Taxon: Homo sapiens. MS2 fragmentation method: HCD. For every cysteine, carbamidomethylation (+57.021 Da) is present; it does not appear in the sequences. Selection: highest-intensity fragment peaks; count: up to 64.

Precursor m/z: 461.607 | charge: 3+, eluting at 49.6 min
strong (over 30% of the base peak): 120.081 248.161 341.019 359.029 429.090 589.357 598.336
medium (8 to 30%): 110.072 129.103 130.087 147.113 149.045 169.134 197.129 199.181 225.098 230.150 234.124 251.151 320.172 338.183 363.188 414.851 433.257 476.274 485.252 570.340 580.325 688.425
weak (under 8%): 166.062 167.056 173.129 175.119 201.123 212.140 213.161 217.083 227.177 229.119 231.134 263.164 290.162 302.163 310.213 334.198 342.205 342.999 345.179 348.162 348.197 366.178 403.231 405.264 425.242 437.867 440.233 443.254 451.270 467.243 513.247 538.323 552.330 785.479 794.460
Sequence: IHSLFPVLIDTK, 0.99
Monoisotopic mass: 1381.7969 Da; Explained intensity: 70%; Protein: Poly(A)-specific ribonuclease PNLDC1 (PNLDC1, Q8NA58); Protein's organism: Homo sapiens; Measured neutral mass: 1381.799 Da
Fragment assignments:
* 248.161 = y2
* 598.336 = b5
* 589.357 = y5
* 120.081 = imm. F
* 129.103 = y1-18
* 363.188 = y3
* 251.151 = b2
* 169.134 = internal PV-28
* 476.274 = y4
* 580.325 = b5-18
* 230.150 = y2-18
* 433.257 = b4-18
* 570.340 = a5
* 147.113 = y1
* 199.181 = internal LI-28
* 338.183 = b3
* 320.172 = b3-18
* 110.072 = imm. H
* 485.252 = internal HSLF
* 197.129 = internal PV
* 688.425 = y6
* 130.087 = y1-17
* 225.098 = internal HS
* 451.270 = b4
* 227.177 = internal LI
* 342.205 = internal LID
* 310.213 = internal PVL
* 345.179 = y3-18
* 785.479 = y7
* 348.197 = b6^2+
* 217.083 = internal DT
* 538.323 = internal PVLID
* 229.119 = internal ID
* 794.460 = b7
* 213.161 = internal VL
* 201.123 = internal SL
* 231.134 = y2-17
* 443.254 = internal LIDT
* 173.129 = internal SL-28